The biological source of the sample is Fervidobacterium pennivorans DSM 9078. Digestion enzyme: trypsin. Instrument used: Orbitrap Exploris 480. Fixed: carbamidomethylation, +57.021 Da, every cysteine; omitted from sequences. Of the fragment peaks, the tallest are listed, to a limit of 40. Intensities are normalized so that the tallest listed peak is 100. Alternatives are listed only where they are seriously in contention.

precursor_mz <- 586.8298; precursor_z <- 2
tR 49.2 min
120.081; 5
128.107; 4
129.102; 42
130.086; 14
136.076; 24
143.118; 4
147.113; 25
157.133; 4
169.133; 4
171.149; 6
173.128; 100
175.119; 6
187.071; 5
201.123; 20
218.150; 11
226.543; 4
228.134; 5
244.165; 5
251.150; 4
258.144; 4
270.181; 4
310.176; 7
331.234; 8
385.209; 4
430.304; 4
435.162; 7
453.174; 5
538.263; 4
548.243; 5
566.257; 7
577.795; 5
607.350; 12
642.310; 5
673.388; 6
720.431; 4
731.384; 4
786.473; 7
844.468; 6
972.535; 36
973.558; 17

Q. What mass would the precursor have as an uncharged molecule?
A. It comes to 1171.645 Da, via (m/z − 1.00728) × 2.

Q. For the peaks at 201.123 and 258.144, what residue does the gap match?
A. Taking the difference yields 57.021, in agreement with glycine (G), residue mass 57.021.

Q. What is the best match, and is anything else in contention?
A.
#1 TVGELNEVIAK	very high, 99%

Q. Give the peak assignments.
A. y1-H2O = 129.102, y1-NH3 = 130.086, y1 = 147.113, a2 = 173.128, internal GE = 187.071, b2 = 201.123, y2 = 218.150, internal LN = 228.134, b3 = 258.144, y3 = 331.234, y4 = 430.304, y6 = 673.388, y7 = 786.473, y9 = 972.535

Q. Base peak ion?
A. m/z 173.128, ion a2, the first 2 residues (TV), charge 1+, minus CO.

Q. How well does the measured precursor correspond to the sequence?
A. The expected m/z is 586.8297, making the error +0.2 ppm.

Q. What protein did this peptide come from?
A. Uridine kinase (Ferpe_0373, H9UAH0), residues 248 to 258.

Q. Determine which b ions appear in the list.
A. b2 and b3.